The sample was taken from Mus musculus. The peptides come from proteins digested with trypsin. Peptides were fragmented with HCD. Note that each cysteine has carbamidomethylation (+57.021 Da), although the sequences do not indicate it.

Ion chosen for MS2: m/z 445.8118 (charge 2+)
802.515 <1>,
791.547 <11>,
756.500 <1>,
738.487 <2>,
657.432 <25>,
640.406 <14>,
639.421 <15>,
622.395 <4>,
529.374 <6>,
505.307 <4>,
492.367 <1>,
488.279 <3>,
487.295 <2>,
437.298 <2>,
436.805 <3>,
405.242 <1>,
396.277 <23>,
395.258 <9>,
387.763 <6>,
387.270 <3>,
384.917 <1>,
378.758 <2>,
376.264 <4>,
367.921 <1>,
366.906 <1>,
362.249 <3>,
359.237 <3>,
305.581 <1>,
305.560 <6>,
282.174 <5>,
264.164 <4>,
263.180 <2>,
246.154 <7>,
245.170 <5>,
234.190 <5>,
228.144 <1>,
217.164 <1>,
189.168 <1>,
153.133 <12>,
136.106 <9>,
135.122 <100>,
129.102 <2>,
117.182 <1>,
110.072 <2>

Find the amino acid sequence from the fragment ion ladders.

Precursor m/z 445.8118 at 2+ works out to 889.609 Da neutral mass.

Starting from water plus a proton (19.018), the y series reads from the C-terminus:
y1 153.133: +134.115 = K(+6.02)
y2 282.174: +129.041 = E
y3 395.258: +113.084 = L/I
y4 529.374: +134.116 = K(+6.02)
y5 657.432: +128.058 = Q
y6 791.547: +134.115 = K(+6.02)
From the final y ion to the whole peptide (MH+): 99.07 = V

b ladder, starting at 1.007 for a proton, read from the N-terminus:
b(n) 234.190: +233.183 = a gap of unknown composition
b(n) 362.249: +128.059 = Q
b(n) 738.487: +376.238 = a gap of unknown composition
From the last b ion to the whole peptide (MH+ - H2O): 134.12 = K(+6.02)

It matches VK(+6)QK(+6)LEK(+6), which is 889.609 Da by calculation. Caveat: nothing in these steps tells L from I.

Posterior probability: 99%
Fragment matches: 135.122 -> y1-H2O | 136.106 -> y1-NH3 | 153.133 -> y1 | 217.164 -> b2-NH3 | 234.190 -> b2 | 263.180 -> int(K(+6)Q) | 264.164 -> y2-H2O | 282.174 -> y2 | 362.249 -> b3 | 376.264 -> int(QK(+6)L) | 387.270 -> y6-H2O++ | 387.763 -> y6-NH3++ | 395.258 -> y3 | 396.277 -> y6++ | 436.805 -> prec-H2O++ | 437.298 -> prec-NH3++ | 505.307 -> int(QK(+6)LE) | 529.374 -> y4 | 639.421 -> y5-H2O | 640.406 -> y5-NH3 | 657.432 -> y5 | 738.487 -> b6 | 791.547 -> y6